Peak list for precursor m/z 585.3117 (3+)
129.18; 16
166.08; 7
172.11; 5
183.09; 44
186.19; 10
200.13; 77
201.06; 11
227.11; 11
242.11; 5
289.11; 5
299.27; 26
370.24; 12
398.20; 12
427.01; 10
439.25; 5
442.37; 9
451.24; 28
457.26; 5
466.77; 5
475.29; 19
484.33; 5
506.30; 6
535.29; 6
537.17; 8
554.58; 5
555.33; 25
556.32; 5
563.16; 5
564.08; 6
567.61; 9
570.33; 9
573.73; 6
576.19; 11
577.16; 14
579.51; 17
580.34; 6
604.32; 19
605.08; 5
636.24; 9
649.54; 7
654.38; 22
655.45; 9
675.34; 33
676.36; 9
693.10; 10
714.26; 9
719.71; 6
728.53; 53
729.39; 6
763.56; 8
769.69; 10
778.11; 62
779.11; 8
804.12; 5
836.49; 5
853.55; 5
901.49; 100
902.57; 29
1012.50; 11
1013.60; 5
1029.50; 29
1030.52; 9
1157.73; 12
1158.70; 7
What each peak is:
y2+	289.11
y4+	475.29
y5+	604.32
y6+	675.34
y8+	901.49
y8++	451.24
y9+	1029.50
y10+	1157.73
y11++	636.24
y12++	693.10
y13++	728.53
y14++	778.11
b2+	200.13
b3+	299.27
b4+	370.24
b5+	484.33
b8+	853.55
b11++	576.19
y4-H2O+	457.26
y8-H2O++	442.37
y9-NH3+	1012.50
y9-H2O++	506.30
y10-H2O++	570.33
b2-NH3+	183.09
b8-NH3+	836.49
b9-H2O++	466.77
a2+	172.11
y6+ M+1	676.36
y8+ M+1	902.57
y9-NH3+ M+1	1013.60
y9+ M+1	1030.52
y10+ M+1	1158.70
Peptide call: AQVANLKQPEAESVNR (firm)
Share of listed intensity explained: 70%; Bond coverage: 11 of 15; Measured neutral mass: 1752.913 Da; Order not fixed by the main ion series: A1-Q2, P9-E10, S13-V14, N15-R16

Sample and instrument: The biological source of the sample is Methylorubrum extorquens PA1. Sample conditions: strain: PA1; material: bacterial cells. Peptides were generated by digestion with trypsin. Fragmentation was carried out by HCD, with Orbitrap Fusion as the instrument. Fragment masses are of low resolution, good to about 0.5 m/z.